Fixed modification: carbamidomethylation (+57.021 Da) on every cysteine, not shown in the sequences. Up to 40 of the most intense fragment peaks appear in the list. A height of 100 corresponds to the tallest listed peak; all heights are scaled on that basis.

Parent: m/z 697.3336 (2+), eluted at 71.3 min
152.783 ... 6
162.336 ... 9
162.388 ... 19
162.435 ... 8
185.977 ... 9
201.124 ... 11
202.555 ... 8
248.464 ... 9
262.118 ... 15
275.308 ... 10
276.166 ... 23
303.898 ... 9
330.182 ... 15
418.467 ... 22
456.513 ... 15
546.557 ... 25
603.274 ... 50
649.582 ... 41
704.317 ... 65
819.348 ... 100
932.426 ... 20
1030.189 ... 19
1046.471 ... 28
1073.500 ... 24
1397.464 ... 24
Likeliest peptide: VTFNIDTPDDTR (99%)
Mods: none; Molecular formula: C59H92N16O23; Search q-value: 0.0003; Source protein: Uncharacterized protein KIAA1109-like isoform X6 (LOC113112841, A0A6P6QQD3); Residues: 3667-3678; Measured neutral mass: 1392.653 Da
Identified fragments: 201.124 b2; 262.118 FN internal; 276.166 y2; 330.182 b3-H2O; 603.274 y5; 704.317 y6; 819.348 y7; 932.426 y8; 1046.471 y9

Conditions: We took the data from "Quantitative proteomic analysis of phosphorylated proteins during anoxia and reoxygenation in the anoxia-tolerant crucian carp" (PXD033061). Organism: Carassius carassius. Digestion: trypsin. Spectra were acquired on Q Exactive.